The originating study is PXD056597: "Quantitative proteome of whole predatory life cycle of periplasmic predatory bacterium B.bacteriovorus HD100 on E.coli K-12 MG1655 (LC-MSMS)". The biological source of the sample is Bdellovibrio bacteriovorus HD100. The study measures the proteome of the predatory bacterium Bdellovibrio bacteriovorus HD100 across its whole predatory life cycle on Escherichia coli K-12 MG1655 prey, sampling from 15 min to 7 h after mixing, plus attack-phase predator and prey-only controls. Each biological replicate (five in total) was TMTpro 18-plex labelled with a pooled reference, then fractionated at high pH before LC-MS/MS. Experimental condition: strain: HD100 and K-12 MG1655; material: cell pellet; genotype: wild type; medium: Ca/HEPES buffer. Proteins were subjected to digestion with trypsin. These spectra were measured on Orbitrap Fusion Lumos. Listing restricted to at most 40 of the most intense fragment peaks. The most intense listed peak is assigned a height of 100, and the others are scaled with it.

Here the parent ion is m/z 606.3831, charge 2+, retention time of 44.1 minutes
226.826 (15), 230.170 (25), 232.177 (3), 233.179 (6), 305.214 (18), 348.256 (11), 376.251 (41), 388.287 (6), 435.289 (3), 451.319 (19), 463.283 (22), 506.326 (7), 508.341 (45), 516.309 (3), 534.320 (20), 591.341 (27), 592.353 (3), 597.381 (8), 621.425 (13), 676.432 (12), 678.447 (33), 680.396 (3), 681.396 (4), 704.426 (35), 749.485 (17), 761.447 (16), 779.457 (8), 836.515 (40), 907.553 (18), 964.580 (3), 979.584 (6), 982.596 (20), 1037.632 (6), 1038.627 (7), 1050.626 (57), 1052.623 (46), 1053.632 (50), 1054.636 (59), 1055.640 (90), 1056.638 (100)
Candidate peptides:
#1 (tmtpro)-ASAGLGK(tmtpro) | 99%
PTMs: a TMTpro tag on the N-terminus and a TMTpro tag on K7; Calculated mass: 1210.7531 Da; Precursor error: -1.2 ppm; Matched intensity: 42%; Backbone bonds with an ion: 6 of 6; Source protein: Uncharacterized protein (Bd3355, Q6MI24); Location: 251-257; Protein's organism: Bdellovibrio bacteriovorus; Order taken from the database: none
Ion assignments: y2 at 508.341, b1 at 376.251, y6 at 836.515, b5 at 704.426, y4 at 678.447, b4 at 591.341, b2 at 463.283, b3 at 534.320, y1 at 451.319, whole tag at 305.214, y5 at 749.485, b6 at 761.447, y3 at 621.425, a5 at 676.432, a1 at 348.256, p-H2O(2+) at 597.381, a3 at 506.326, b3-H2O at 516.309, a2 at 435.289